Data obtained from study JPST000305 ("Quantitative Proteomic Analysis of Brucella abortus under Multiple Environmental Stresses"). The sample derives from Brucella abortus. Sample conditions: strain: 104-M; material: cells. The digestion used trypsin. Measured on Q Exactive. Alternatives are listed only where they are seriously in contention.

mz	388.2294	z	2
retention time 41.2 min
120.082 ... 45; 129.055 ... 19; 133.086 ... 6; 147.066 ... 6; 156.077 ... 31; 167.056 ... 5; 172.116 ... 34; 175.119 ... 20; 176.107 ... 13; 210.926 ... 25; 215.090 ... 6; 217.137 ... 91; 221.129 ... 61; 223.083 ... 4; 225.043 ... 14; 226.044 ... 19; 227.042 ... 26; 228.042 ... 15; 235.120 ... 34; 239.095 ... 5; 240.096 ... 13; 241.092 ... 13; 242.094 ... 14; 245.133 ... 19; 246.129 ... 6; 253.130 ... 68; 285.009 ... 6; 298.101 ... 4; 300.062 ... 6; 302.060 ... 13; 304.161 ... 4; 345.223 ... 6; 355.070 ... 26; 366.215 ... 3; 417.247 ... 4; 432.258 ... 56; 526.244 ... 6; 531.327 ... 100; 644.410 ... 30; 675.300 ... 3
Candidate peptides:
  MLVSLGR - 98%
Modified residues: none | Monoisotopic mass: 774.4422 Da | Mass error: +2.6 ppm | Protein match: Iron compound ABC transporter, ATP-binding protein (BruAb1_1342, Q57CG0) | Residues: 95-101 | Organism: Brucella abortus | Neutral mass: 774.444 Da | Peptide ends: one end was not made by the enzyme | Order not fixed by the main ion series: L5-G6
Peaks accounted for:
531.327	y5
217.137	a2
432.258	y4
644.410	y6
175.119	y1
245.133	b2
345.223	y3